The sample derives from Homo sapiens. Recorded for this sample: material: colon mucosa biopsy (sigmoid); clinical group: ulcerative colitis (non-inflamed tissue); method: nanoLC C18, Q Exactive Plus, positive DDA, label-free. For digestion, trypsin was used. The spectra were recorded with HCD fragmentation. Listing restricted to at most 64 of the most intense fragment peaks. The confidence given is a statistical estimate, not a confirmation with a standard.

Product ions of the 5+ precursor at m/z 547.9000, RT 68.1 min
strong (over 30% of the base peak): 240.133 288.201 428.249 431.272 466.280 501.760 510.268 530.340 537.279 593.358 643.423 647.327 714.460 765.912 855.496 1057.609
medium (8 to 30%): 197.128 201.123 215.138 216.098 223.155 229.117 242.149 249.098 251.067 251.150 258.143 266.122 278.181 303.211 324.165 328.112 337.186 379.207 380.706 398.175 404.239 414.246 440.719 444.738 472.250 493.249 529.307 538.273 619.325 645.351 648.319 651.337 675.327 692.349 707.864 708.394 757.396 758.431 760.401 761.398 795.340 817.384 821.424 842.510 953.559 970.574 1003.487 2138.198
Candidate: QASIQHIQNAIDTEKSQQALVQKR as its M+1 isotope
Estimated confidence: 0.90
Runners-up: none
Molecular formula: C115H196N38O39; Matched intensity: 66%; Cleavages seen: 11 of 23; Protein: ATP synthase peripheral stalk subunit b, mitochondrial (ATP5PB, P24539); Position in protein: 140-163
What each peak is:
530.340 y4
643.423 y5
431.272 y3
1057.609 y9
501.760 b9-H2O²⁺
714.460 y6
510.268 b5-H2O
647.327 b6-H2O
240.133 EK-H2O internal
593.358 y10²⁺
537.279 b10-H2O²⁺
765.912 y13²⁺
472.250 KSQQ internal
708.394 y12²⁺
761.398 b7-NH3
324.165 b6-H2O²⁺
201.123 SI internal
251.150 HI internal
757.396 y13-NH3²⁺
842.510 y7
444.738 b8-H2O²⁺
953.559 y8-NH3
651.337 b12-H2O²⁺
216.098 SQ internal
760.401 b7-H2O
970.574 y8
414.246 y3-NH3
380.706 b7-H2O²⁺
379.207 IQH internal
223.155 HI-CO internal
229.117 ID internal
529.307 y9²⁺
1003.487 b9-NH3
493.249 HIQN internal
303.211 y2
242.149 IQ internal
258.143 EK internal
266.122 QH internal